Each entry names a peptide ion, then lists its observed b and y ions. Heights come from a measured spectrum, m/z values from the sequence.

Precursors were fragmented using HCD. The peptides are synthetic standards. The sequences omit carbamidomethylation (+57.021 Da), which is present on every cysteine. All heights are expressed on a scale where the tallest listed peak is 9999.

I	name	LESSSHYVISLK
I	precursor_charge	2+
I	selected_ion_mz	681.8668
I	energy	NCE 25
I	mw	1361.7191
m/z | intensity | ion
147.113 | 1843 | y1
243.134 | 3686 | b2
260.197 | 856 | y2
330.166 | 691 | b3
347.229 | 2556 | y3
417.198 | 141 | b4
430.255 | 327 | y7++
452.214 | 63 | b8++
460.313 | 1227 | y4
473.771 | 297 | y8++
504.230 | 118 | b5
508.756 | 79 | b9++
517.287 | 775 | y9++
552.272 | 82 | b10++
559.381 | 865 | y5
560.803 | 9999 | y10++
608.814 | 58 | b11++
625.325 | 3401 | y11++
641.289 | 779 | b6
722.445 | 1411 | y6
804.352 | 745 | b7
859.504 | 1327 | y7
903.421 | 1094 | b8
946.536 | 997 | y8
1016.505 | 1356 | b9
1033.568 | 881 | y9
1103.537 | 710 | b10
1120.600 | 3520 | y10
1216.621 | 463 | b11
1249.642 | 305 | y11

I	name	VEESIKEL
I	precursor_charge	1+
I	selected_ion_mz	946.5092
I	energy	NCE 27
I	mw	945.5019
m/z | intensity | ion
389.239 | 9730 | y3
445.193 | 5019 | b4
558.277 | 4397 | b5
718.398 | 3403 | y6
815.415 | 9999 | b7

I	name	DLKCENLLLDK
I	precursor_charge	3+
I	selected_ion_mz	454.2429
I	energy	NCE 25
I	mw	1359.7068
m/z | intensity | ion
147.113 | 1870 | y1
188.116 | 203 | y3++
229.118 | 1777 | b2
244.658 | 724 | y4++
259.126 | 42 | b4++
262.140 | 3271 | y2
301.200 | 367 | y5++
323.647 | 203 | b5++
357.213 | 415 | b3
358.221 | 75 | y6++
375.224 | 9999 | y3
380.668 | 1714 | b6++
422.742 | 22 | y7++
437.210 | 1058 | b7++
488.308 | 8388 | y4
493.752 | 100 | b8++
502.758 | 177 | y8++
517.244 | 365 | b4
566.805 | 5624 | y9++
601.392 | 2125 | y5
623.347 | 251 | y10++
646.286 | 881 | b5
715.435 | 491 | y6
760.329 | 3152 | b6
844.477 | 78 | y7
873.413 | 1204 | b7
986.498 | 157 | b8
1004.508 | 308 | y8

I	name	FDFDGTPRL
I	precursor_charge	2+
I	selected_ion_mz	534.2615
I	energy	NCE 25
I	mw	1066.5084
m/z | intensity | ion
132.102 | 62 | y1
263.103 | 9232 | b2
288.203 | 143 | y2
385.256 | 3059 | y3
403.214 | 2512 | y7++
410.171 | 1097 | b3
460.727 | 114 | y8++
468.714 | 218 | b8++
486.303 | 908 | y4
525.198 | 842 | b4
543.325 | 6777 | y5
582.219 | 184 | b5
658.352 | 7074 | y6
683.267 | 332 | b6
805.420 | 9999 | y7
920.447 | 3164 | y8
936.421 | 35 | b8

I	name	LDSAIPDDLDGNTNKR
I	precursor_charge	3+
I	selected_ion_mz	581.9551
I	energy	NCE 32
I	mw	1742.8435
m/z | intensity | ion
175.119 | 384 | y1
229.118 | 1514 | b2
303.214 | 90 | y2
316.150 | 527 | b3
316.677 | 11 | y5++
345.188 | 182 | y6++
387.187 | 917 | b4
402.702 | 97 | y7++
417.257 | 122 | y3
459.244 | 214 | y8++
500.271 | 148 | b5
516.757 | 741 | y9++
518.305 | 179 | y4
574.271 | 479 | y10++
622.797 | 9999 | y11++
632.347 | 150 | y5
679.339 | 955 | y12++
689.369 | 1359 | y6
714.857 | 103 | y13++
758.374 | 338 | y14++
804.396 | 1078 | y7
815.887 | 143 | y15++
917.480 | 408 | y8
1032.507 | 436 | y9
1147.534 | 386 | y10
1244.587 | 1417 | y11
1357.671 | 12 | y12

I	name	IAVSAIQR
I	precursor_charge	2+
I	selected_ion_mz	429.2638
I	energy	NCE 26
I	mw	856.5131
m/z | intensity | ion
175.119 | 303 | y1
185.128 | 6498 | b2
244.153 | 32 | y4++
284.197 | 802 | b3
287.669 | 68 | y5++
303.178 | 395 | y2
337.203 | 1367 | y6++
371.229 | 253 | b4
372.722 | 72 | y7++
416.262 | 1011 | y3
442.266 | 150 | b5
487.299 | 1948 | y4
555.350 | 27 | b6
574.331 | 8544 | y5
673.399 | 9999 | y6
683.409 | 23 | b7
744.436 | 4426 | y7

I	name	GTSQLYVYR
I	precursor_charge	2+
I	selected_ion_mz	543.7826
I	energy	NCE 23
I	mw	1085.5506
m/z | intensity | ion
159.076 | 1474 | b2
175.119 | 638 | y1
246.108 | 68 | b3
300.661 | 54 | y4++
338.182 | 2174 | y2
357.203 | 81 | y5++
374.167 | 760 | b4
421.232 | 606 | y6++
437.251 | 3171 | y3
464.748 | 2556 | y7++
487.251 | 1449 | b5
515.272 | 304 | y8++
600.314 | 9999 | y4
650.314 | 472 | b6
713.398 | 6415 | y5
749.383 | 370 | b7
841.457 | 1573 | y6
912.446 | 256 | b8
928.489 | 2842 | y7

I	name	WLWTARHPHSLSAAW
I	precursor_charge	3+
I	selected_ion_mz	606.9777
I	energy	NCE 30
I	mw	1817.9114
m/z | intensity | ion
205.097 | 9999 | y1
276.134 | 2778 | y2
300.171 | 1578 | b2
476.251 | 185 | b7++
486.250 | 746 | b3
587.298 | 593 | b4
593.307 | 2275 | b9++
636.823 | 2138 | b10++
658.335 | 1109 | b5
667.342 | 230 | y12++
693.365 | 1899 | b11++
736.881 | 4016 | b12++
760.381 | 967 | y13++
772.399 | 4792 | b13++
807.918 | 4841 | b14++
814.436 | 1024 | b6
816.923 | 435 | y14++
868.431 | 275 | y8
951.495 | 2697 | b7
1185.606 | 353 | b9

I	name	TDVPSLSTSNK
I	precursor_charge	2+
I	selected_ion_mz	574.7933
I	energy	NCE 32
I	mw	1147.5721
m/z | intensity | ion
147.113 | 493 | y1
217.082 | 6196 | b2
261.156 | 222 | y2
316.150 | 1122 | b3
348.188 | 285 | y3
413.203 | 92 | b4
417.222 | 5766 | y8++
449.235 | 347 | y4
466.756 | 967 | y9++
500.235 | 146 | b5
536.267 | 992 | y5
613.319 | 98 | b6
649.352 | 806 | y6
700.351 | 98 | b7
736.384 | 1540 | y7
833.436 | 9999 | y8
932.505 | 597 | y9
1047.532 | 187 | y10

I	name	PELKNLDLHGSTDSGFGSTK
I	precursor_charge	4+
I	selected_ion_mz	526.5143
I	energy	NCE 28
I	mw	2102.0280
m/z | intensity | ion
147.113 | 1734 | y1
227.103 | 1279 | b2
248.160 | 726 | y2
270.145 | 3039 | y5++
298.656 | 700 | y6++
335.193 | 671 | y3
340.187 | 383 | b3
342.172 | 1185 | y7++
392.214 | 9999 | y4
399.685 | 250 | y8++
402.216 | 985 | b11+++
435.898 | 474 | b12+++
474.240 | 5556 | b13+++
503.251 | 1935 | b14+++
522.258 | 5561 | b15+++
530.793 | 625 | b9++
539.282 | 3703 | y5
559.304 | 828 | b10++
596.304 | 4216 | y6
602.820 | 762 | b11++
626.318 | 852 | y18+++
653.344 | 597 | b12++
669.332 | 475 | y19+++
683.336 | 2932 | y7
710.857 | 4040 | b13++
754.373 | 1523 | b14++
782.884 | 4604 | b15++
798.363 | 891 | y8
810.436 | 524 | b7

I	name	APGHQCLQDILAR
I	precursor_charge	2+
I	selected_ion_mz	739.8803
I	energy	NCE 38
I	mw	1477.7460
m/z | intensity | ion
169.097 | 1120 | b2
175.119 | 9999 | y1
226.119 | 738 | b3
246.156 | 1356 | y2
359.240 | 1579 | y3
363.178 | 1764 | b4
472.324 | 6547 | y4
491.236 | 713 | b5
587.351 | 1477 | y5
704.362 | 850 | y12++
715.410 | 1789 | y6
828.494 | 1664 | y7
988.524 | 2539 | y8
1116.583 | 1753 | y9

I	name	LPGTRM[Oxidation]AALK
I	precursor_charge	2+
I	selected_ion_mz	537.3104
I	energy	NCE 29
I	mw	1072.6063
m/z | intensity | ion
147.113 | 3210 | y1
211.144 | 499 | b2
260.197 | 1255 | y2
331.234 | 158 | y3
372.197 | 159 | b7++
407.716 | 2352 | b8++
432.242 | 379 | y8++
464.258 | 565 | b9++
480.768 | 9999 | y9++
525.314 | 125 | b5
743.387 | 315 | b7
814.424 | 2386 | b8
927.508 | 2885 | b9
960.530 | 871 | y9